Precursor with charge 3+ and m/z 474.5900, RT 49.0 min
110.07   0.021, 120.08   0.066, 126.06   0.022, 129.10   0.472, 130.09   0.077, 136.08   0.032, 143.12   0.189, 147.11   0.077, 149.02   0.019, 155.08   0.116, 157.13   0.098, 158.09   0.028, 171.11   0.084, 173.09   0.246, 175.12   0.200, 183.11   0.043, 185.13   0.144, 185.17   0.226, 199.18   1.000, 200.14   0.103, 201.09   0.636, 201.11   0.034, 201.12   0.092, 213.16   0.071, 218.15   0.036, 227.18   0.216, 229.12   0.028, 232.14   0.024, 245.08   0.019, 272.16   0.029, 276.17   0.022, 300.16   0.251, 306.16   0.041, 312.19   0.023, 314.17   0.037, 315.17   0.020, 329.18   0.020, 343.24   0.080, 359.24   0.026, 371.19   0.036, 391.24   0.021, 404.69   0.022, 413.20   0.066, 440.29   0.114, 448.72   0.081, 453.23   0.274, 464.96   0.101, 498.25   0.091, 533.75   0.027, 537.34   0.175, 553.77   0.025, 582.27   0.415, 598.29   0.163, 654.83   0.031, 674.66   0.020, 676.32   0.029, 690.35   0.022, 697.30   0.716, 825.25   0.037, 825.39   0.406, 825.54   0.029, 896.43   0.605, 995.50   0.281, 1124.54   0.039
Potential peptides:
#1 IIAEVAKN(+0.98)EFMR	very likely
Mods: deamidation on N8
Matched intensity: 77%
Backbone bonds with an ion: 11 of 11
From protein: Rap1 GTPase-GDP dissociation stimulator 1 (RAP1GDS1, P52306)
Position in protein: 71-82
Protein's organism: Homo sapiens
Neutral mass: 1420.748 Da
Residues the ladder does not order: none
Annotation: 199.18 [a2], 697.30 [y5], 201.09 [int(AE)], 896.43 [y7], 582.27 [y4], 825.39 [y6], 995.50 [y8], 453.23 [y3], 300.16 [int(AEV)], 173.09 [int(AE-CO)], 227.18 [b2], 175.12 [y1], 143.12 [int(VA-CO)], 598.29 [y10++], 185.13 [int(IA)], 200.14 [int(AK)], 157.13 [int(IA-CO)], 201.12 [int(EV-CO)], 498.25 [y8++], 171.11 [int(VA)], 448.72 [y7++], 120.08 [imm F], 413.20 [y6++], 306.16 [y2], 1124.54 [y9], 314.17 [int(IAE)], 371.19 [int(AEVA)], 654.83 [y11++], 229.12 [int(EV)], 158.09 [y1-NH3], 553.77 [y9-H2O++], 404.69 [y6-NH3++], 315.17 [int(AKN(+0.98))], 245.08 [int(N(+0.98)E)]

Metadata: The sample was obtained from Homo sapiens. Fragmentation = HCD.